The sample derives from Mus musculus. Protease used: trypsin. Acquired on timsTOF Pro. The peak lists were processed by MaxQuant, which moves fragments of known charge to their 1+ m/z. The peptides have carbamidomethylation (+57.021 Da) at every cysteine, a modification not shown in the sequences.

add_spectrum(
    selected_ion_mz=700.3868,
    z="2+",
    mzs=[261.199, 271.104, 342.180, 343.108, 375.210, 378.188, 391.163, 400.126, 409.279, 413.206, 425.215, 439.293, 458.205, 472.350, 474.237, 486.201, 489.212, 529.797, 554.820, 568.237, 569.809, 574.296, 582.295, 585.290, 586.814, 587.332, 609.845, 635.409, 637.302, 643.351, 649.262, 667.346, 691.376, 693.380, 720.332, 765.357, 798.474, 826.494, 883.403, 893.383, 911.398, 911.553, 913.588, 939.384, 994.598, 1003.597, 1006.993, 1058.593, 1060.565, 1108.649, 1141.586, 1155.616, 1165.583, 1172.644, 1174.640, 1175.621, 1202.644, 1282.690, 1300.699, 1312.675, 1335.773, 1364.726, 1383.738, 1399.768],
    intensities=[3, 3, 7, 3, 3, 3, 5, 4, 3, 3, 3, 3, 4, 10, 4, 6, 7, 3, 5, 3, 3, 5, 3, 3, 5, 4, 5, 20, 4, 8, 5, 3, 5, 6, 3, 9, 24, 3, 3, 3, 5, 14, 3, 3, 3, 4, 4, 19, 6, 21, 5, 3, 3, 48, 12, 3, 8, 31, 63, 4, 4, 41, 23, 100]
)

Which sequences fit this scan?
VQNM[+15.9949]LYYLVLK (99%)

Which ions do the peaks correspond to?
p: 1399.768
y10: 1300.699
y9: 1172.644
y6: 798.474
y5: 635.409
y8: 1058.593
y7: 911.553
y4: 472.350
b6: 765.357
b3: 342.180
b4: 489.212
y9-CH4SO++: 554.820
p-H2O++: 691.376
y9++: 586.814
b7-NH3: 911.398
y9-NH3: 1155.616
y8-CH4SO: 994.598
y8++: 529.797
b4-CH4SO: 425.215